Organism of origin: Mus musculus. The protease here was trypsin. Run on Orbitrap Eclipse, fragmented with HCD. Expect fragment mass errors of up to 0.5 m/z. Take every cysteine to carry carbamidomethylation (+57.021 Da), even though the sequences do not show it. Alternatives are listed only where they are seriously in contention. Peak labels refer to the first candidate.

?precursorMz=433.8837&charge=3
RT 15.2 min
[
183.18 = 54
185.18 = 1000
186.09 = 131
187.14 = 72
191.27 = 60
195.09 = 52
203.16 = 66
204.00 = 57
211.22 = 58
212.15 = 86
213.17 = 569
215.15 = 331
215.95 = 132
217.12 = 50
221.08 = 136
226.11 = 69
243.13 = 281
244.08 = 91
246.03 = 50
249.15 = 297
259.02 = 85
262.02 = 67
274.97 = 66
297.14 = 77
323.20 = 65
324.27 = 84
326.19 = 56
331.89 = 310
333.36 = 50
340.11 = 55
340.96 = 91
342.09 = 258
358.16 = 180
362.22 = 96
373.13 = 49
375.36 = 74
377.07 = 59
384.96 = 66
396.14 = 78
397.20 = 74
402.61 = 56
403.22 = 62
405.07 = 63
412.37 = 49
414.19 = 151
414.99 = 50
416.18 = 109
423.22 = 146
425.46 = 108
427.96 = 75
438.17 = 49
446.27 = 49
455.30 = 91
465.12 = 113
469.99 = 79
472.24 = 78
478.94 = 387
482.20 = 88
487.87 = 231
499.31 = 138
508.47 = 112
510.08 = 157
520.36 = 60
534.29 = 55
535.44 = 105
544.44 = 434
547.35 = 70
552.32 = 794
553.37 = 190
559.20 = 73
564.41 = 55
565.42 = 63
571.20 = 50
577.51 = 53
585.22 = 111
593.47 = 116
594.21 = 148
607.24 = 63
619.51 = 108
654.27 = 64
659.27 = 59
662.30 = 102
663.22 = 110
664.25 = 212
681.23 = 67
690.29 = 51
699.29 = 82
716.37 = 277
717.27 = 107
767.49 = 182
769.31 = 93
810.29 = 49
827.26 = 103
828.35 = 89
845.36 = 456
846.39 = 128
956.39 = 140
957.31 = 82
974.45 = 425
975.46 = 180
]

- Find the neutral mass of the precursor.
  Evaluating 3 × (m/z − 1.00728) gives 1298.629 Da.

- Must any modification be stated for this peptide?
  None to report.

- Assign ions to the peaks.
  362.22 -> y(3); 499.31 -> y(4); 659.27 -> y(5); 716.37 -> y(6); 845.36 -> y(7); 423.22 -> y(7)++; 974.45 -> y(8); 487.87 -> y(8)++; 544.44 -> y(9)++; 213.17 -> b(2); 326.19 -> b(3); 455.30 -> b(4); 577.51 -> b(10)++; 699.29 -> y(6)-NH3; 478.94 -> y(8)-H2O++; 185.18 -> a(2); 717.27 -> y(6) isotope; 846.39 -> y(7) isotope; 975.46 -> y(8) isotope

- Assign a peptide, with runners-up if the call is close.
  IVIEEGCHSQK
Conf.: secure
Also possible: n/a

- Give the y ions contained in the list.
  y3, y4, y5, y6, y7, y8 and y9.

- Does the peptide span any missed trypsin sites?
  None present.

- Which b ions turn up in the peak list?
  b2, b3, b4 and b10.

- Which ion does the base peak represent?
  m/z: 185.18 | Ion: a(2) | Description: the first 2 residues (IV), charge 1+, minus CO